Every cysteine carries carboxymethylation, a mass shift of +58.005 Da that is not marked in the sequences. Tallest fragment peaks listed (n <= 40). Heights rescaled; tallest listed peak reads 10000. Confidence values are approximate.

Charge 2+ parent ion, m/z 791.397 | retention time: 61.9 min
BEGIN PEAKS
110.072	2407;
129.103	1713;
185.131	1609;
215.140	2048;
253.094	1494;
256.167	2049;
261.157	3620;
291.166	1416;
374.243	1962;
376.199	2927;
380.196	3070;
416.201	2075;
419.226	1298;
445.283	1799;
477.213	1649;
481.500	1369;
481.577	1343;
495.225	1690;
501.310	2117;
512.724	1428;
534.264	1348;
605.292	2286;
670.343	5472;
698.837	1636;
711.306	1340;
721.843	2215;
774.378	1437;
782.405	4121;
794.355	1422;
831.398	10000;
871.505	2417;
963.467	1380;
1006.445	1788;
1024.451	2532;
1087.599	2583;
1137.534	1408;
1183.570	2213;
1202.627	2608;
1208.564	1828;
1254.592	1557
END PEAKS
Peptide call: ELHDSEGQQLALNK
How sure: 0.99
Molecular formula: C66H108N20O25; Calculated monoisotopic mass: 1580.7794 Da; Explained intensity: 56%; Cleavages seen: 8 of 13; Measured neutral mass: 1580.779 Da; Stretches of unproven order: E1-L2, S5-E6, G7-Q9, N13-K14
Peak labels:
* 261.157 = y2
* 374.243 = y3
* 445.283 = y4
* 871.505 = y8
* 1087.599 = y10
* 1202.627 = y11
* 670.343 = y12^2
* 380.196 = b3
* 495.225 = b4
* 711.306 = b6
* 1024.451 = b9
* 512.724 = b9^2
* 1137.534 = b10
* 1208.564 = b11
* 129.103 = y1-18
* 477.213 = b4-18
* 1006.445 = b9-18
* 215.140 = a2
* 782.405 = parent-18^2
* 185.131 = int. LA
* 253.094 = int. HD
* 110.072 = imm. H

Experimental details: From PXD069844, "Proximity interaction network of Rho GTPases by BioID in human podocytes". The sample was sourced from Homo sapiens. Proteolytic enzyme: trypsin. Instrument | Orbitrap Fusion.